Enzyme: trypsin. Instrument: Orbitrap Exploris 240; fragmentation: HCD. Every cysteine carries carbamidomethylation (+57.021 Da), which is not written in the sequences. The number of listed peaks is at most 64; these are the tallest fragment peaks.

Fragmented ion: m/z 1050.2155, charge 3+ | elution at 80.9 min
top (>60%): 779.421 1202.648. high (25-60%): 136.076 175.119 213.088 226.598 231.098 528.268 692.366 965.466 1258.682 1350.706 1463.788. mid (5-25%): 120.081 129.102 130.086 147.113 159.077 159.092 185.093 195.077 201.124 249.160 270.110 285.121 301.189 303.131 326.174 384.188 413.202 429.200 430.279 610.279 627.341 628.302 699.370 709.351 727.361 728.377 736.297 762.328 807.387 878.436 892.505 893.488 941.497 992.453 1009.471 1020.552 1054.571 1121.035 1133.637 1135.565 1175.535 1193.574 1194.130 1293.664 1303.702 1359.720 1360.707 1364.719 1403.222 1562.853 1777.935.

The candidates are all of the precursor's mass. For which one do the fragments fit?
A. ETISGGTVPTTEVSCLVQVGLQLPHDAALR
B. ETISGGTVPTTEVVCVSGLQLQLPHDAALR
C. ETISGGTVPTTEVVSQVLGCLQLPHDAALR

C, ETISGGTVPTTEVVSQVLGCLQLPHDAALR. Compare the matched b and y ions: 10 for A, 11 for B and 15 for C.

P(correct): 0.99
Interpreted peaks: 159.077 (int. GT); 175.119 (y1); 201.124 (int. IS); 213.088 (b2-H2O); 231.098 (b2); 303.131 (int. SGGT); 326.174 (b3-H2O); 413.202 (b4-H2O); 429.200 (int. PTTE); 430.279 (y4); 528.268 (int. PTTEV); 627.341 (int. PTTEVV); 628.302 (b7-H2O); 727.361 (b8-H2O); 779.421 (y7); 892.505 (y8); 1020.552 (y9); 1133.637 (y10); 1194.130 (y22-NH3²⁺); 1202.648 (y22²⁺); 1293.664 (y11); 1350.706 (y12); 1359.720 (y26²⁺); 1403.222 (y27²⁺); 1463.788 (y13); 1562.853 (y14); 1777.935 (y16)